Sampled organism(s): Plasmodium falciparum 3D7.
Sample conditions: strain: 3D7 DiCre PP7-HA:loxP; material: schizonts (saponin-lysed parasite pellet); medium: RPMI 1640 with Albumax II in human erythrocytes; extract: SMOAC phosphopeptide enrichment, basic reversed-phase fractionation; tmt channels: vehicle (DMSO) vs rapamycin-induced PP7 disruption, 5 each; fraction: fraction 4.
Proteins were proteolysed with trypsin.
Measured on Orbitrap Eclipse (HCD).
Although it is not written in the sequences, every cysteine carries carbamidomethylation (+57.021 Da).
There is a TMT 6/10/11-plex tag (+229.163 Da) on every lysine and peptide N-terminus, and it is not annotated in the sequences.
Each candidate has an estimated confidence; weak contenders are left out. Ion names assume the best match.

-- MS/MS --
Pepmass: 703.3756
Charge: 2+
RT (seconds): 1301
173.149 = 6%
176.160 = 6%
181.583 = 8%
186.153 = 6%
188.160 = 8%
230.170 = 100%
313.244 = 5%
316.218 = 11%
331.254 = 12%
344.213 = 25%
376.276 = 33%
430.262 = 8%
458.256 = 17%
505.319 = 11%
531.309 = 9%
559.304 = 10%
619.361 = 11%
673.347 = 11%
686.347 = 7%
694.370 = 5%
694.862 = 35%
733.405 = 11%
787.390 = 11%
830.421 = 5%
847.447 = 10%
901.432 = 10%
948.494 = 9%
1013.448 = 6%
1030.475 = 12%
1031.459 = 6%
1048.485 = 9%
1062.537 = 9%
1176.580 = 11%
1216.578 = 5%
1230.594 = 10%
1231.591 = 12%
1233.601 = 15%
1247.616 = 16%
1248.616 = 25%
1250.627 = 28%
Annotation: y1 +K = 376.28, y2 +E = 505.32, y3 +N = 619.36, y4 +N = 733.41, y5 +N = 847.45, y6 +T = 948.49, y7 +N = 1062.54, b1 +N = 344.21, b2 +N = 458.26, b3 +T = 559.30, b4 +N = 673.35, b5 +N = 787.39, b6 +N = 901.43, b7 +E = 1030.48, y5-NH3 = 830.42, b7-NH3 = 1013.45, a1 = 316.22, a2 = 430.26, a3 = 531.31, p-H2O++ = 694.37, p-NH3++ = 694.86, cleaved tag = 230.17
Rank 1: NNTNNNEK
Posterior probability: 0.99
Other contenders: none found
Modified residues: only the fixed ones
Molecular formula: C51[13C]8H98N16[15N]2O21
Calculated mass: 1404.7363 Da
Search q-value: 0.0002
Order taken from the database: none